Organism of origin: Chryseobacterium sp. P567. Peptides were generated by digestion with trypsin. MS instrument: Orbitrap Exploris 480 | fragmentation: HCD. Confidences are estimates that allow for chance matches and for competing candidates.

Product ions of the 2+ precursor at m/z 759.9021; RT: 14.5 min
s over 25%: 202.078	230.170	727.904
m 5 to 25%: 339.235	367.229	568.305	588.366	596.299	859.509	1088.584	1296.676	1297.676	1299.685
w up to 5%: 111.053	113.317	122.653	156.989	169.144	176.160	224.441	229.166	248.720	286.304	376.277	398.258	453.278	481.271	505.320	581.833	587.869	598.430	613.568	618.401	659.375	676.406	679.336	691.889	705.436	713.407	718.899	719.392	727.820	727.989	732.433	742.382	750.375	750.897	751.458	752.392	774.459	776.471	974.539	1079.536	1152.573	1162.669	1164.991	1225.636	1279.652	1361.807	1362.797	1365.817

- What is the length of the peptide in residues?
  Its length is 9 residues.

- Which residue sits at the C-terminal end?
  Lysine, written K.

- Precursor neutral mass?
  Subtract 1.00728 from the m/z and multiply the result by 2: 1517.790 Da.

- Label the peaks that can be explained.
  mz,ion
376.277,y1
505.320,y2
618.401,y3
705.436,y4
776.471,y5
1152.573,y8
367.229,b1
481.271,b2
596.299,b3
859.509,y6-CH4SO
974.539,y7-CH4SO
1088.584,y8-CH4SO
679.336,b4-CH4SO
750.375,b5-CH4SO
1079.536,b8-CH4SO
339.235,a1
453.278,a2
568.305,a3
727.904,parent-CH4SO²⁺
750.897,parent-H2O²⁺
230.170,intact tag

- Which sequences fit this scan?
  1) [+229.1629]-HNDM[+15.9949]ASLEK[+229.1629] - confident

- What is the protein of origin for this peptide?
  Pyridoxal phosphate-dependent aminotransferase family protein (EU348_11290, A0A411DMY8, Chryseobacterium indologenes), residues 158 to 166.

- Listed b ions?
  b1, b2 and b3.

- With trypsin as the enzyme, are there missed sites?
  Missed cleavages: none.

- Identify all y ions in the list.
  y1, y2, y3, y4, y5 and y8.